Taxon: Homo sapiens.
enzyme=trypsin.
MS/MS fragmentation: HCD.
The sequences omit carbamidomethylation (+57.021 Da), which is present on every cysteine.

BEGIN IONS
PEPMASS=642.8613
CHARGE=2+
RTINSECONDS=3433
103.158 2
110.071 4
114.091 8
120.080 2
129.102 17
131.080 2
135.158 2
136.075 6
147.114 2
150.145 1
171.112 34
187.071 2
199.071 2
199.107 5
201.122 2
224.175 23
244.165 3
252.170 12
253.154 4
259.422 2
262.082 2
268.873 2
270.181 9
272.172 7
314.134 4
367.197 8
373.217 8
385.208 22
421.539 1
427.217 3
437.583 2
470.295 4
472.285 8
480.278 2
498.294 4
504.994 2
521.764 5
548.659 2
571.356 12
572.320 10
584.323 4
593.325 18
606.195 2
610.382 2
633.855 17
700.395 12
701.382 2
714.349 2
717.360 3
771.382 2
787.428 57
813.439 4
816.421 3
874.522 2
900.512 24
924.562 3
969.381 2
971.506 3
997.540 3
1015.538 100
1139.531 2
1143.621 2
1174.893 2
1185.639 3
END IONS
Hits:
1. [Acetyl]-VKDISEVVTPR (confidence 0.99)
Chemical formula: C56H97N15O19 | Bond coverage: 9 of 10 | From protein: Complement factor B (CFB, P00751) | Organism: Homo sapiens | Order not shown by the fragments: P10-R11
Assignments: 1015.54 (y9); 787.43 (y7); 171.11 (TP-CO internal); 900.51 (y8); 385.21 (b3); 633.86 (precursor-H2O^2+); 571.36 (y5); 700.40 (y6); 252.17 (b2-H2O); 572.32 (y10^2+); 270.18 (b2); 472.29 (y4); 114.09 (a1); 367.20 (b3-H2O); 373.22 (y3); 272.17 (y2); 199.11 (TP internal); 498.29 (b4); 253.15 (b2-NH3); 470.30 (a4); 813.44 (b7); 997.54 (y9-H2O); 1143.62 (y10); 201.12 (IS internal); 480.28 (b4-H2O)